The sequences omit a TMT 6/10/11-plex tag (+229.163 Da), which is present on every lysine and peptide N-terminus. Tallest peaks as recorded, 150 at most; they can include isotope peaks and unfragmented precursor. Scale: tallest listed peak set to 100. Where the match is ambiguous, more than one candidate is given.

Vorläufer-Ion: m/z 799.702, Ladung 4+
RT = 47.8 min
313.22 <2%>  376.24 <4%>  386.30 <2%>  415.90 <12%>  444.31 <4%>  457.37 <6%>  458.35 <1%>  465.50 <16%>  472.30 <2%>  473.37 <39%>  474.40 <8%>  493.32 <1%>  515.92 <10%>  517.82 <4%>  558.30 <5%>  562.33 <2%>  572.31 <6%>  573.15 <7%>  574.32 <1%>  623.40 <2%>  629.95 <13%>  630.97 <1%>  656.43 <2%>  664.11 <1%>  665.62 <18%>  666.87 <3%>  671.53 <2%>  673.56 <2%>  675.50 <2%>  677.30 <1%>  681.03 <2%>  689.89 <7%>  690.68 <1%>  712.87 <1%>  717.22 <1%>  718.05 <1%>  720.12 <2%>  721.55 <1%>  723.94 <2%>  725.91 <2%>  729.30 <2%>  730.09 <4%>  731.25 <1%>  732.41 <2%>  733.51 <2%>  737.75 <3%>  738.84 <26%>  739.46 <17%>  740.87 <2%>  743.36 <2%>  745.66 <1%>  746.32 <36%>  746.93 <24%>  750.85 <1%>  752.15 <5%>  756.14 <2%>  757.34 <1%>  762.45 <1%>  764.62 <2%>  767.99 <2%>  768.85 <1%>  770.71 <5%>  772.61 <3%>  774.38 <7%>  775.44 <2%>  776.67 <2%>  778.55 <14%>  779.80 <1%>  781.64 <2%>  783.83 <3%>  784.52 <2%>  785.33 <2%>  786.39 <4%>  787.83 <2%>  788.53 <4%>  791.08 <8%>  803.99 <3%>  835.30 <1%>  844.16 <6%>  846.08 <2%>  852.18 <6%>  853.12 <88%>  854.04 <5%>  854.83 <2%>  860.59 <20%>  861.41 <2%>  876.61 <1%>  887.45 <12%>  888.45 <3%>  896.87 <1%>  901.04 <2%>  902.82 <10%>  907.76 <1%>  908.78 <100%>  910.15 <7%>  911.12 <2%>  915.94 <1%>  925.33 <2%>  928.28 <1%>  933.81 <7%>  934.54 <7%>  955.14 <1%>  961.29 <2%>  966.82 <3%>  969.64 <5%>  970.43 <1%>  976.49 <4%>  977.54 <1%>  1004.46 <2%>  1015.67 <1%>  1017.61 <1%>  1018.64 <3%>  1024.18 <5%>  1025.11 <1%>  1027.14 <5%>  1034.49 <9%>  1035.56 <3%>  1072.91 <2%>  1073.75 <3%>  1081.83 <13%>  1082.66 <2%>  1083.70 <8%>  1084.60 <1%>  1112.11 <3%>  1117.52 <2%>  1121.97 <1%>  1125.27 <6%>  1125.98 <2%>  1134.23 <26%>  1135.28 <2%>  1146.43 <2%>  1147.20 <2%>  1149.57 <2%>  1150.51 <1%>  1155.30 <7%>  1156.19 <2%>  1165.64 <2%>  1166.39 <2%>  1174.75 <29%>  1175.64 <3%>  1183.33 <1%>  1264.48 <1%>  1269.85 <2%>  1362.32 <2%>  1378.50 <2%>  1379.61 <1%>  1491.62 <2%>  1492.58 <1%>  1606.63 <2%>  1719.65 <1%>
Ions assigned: 376.24 -> y1 +K, 473.37 -> y2 +P, 415.90 -> y3++ +K, 465.50 -> y4++ +V, 515.92 -> y5++ +T, 572.31 -> y6++ +L, 629.95 -> y7++ +D, 665.62 -> y8++ +A, 738.84 -> y9++ +F, 853.12 -> y11++ +DI, 966.82 -> y13++ +NI, 1024.18 -> y14++ +D, 1081.83 -> y15++ +D, 1155.30 -> y16++ +F, 444.31 -> b2 +TL, 774.38 -> b5 +ESN, 887.45 -> b6 +L, 1034.49 -> b7 +F, 1149.57 -> b8 +D, 746.32 -> b11++ +DNI, 803.99 -> b12++ +D, 860.59 -> b13++ +I, 969.64 -> b15++ +FA, 1027.14 -> b16++ +D, 1083.70 -> b17++ +L, 1134.23 -> b18++ +T, 1174.75 -> b19-H2O++, 474.40 -> y2 13C, 775.44 -> b5 13C, 888.45 -> b6 13C, 1035.56 -> b7 13C, 1150.51 -> b8 13C
Peptide candidates:
* TLESNLFDDNIDIFADLTVKPK	99%
Calculated mass: 3194.7683 Da
Share of listed intensity explained: 51%
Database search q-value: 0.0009
Precursor neutral mass: 3194.779 Da
Order taken from the database: T1-L2, E3-N5, N10-I11

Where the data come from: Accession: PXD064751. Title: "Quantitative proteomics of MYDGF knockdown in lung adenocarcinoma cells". The sample material stems from Homo sapiens. Digestion enzyme: trypsin. The mass spectrometer used was Orbitrap Fusion Lumos, with CID as the fragmentation method. Fragment masses are of low resolution, good to about 0.5 m/z.